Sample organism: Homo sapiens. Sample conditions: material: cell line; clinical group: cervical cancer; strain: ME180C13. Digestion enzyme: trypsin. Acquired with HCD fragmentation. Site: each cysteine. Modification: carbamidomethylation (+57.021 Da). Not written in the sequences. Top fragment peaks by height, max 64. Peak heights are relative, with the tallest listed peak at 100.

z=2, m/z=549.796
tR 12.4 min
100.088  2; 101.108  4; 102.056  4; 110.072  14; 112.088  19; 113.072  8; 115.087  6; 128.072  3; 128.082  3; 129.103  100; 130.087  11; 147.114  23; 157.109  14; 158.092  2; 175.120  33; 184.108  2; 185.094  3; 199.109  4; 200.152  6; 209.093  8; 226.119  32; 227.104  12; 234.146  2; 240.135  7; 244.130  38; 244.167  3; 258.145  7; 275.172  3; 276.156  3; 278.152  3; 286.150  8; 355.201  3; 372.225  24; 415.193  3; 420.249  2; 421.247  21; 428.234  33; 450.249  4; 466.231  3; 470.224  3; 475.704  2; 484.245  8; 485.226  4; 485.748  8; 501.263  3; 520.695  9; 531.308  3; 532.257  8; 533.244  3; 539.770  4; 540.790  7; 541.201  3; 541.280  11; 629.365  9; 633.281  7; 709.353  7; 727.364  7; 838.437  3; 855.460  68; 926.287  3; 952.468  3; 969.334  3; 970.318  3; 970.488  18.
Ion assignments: 147.114 is y(1), 275.172 is y(2), 372.225 is y(3), 501.263 is y(4), 629.365 is y(5), 855.460 is y(7), 428.234 is y(7)(2+), 970.488 is y(8), 485.748 is y(8)(2+), 244.130 is b(2), 470.224 is b(4), 727.364 is b(6), 952.468 is b(8), 129.103 is y(1)-H2O, 130.087 is y(1)-NH3, 258.145 is y(2)-NH3, 355.201 is y(3)-NH3, 484.245 is y(4)-NH3, 838.437 is y(7)-NH3, 226.119 is b(2)-H2O, 227.104 is b(2)-NH3, 709.353 is b(6)-H2O, 101.108 is a(1), 540.790 is precursor-H2O(2+), 541.280 is precursor-NH3(2+), 102.056 is E immonium
Best match: KDPEKEPQK 0.99
PTMs: none
Monoisotopic mass: 1097.5717 Da
Bonds covered: 7 of 8
From protein: Ensconsin (MAP7, Q14244)
Residues: 383-391
Species: Homo sapiens
Measured neutral mass: 1097.577 Da